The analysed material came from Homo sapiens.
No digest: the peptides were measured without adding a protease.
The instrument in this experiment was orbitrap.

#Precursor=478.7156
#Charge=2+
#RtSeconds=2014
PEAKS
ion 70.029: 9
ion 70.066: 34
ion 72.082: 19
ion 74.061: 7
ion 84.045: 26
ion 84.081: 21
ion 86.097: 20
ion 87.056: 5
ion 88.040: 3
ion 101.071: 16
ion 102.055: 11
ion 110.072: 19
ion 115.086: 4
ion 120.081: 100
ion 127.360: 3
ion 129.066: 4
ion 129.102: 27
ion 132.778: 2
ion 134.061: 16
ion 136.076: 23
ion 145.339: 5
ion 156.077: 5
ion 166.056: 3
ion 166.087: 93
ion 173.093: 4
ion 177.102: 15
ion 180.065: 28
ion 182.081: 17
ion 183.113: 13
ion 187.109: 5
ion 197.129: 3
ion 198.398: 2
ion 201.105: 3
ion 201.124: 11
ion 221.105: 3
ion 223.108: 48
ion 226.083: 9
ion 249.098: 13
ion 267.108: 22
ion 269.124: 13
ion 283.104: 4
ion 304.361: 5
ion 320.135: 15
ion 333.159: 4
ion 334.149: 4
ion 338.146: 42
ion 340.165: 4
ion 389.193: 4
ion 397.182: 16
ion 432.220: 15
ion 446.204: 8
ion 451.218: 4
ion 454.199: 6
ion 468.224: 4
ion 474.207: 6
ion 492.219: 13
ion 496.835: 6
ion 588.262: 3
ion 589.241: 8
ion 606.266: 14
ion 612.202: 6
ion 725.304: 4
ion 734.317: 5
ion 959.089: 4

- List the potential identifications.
  EHAPGNQGF
Confidence: 99%

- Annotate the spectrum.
  immonium P = 70.066; immonium E-H2O = 84.045; immonium N = 87.056; immonium Q = 101.071; a1 = 102.055; immonium H = 110.072; immonium F = 120.081; y1 = 166.087; y2 = 223.108; b2-H2O = 249.098; b2 = 267.108; int(PGN) = 269.124; b3-H2O = 320.135; b3 = 338.146; int(PGNQ) = 397.182; b5-H2O = 474.207; b5 = 492.219; b6-NH3 = 589.241; b6 = 606.266; b7 = 734.317

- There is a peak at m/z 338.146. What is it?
  That peak, m/z 338.146, is b3: the first 3 residues (EHA), charge 1+.

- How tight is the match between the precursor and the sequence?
  Since the calculated m/z is 478.7147, the error works out to +1.9 ppm.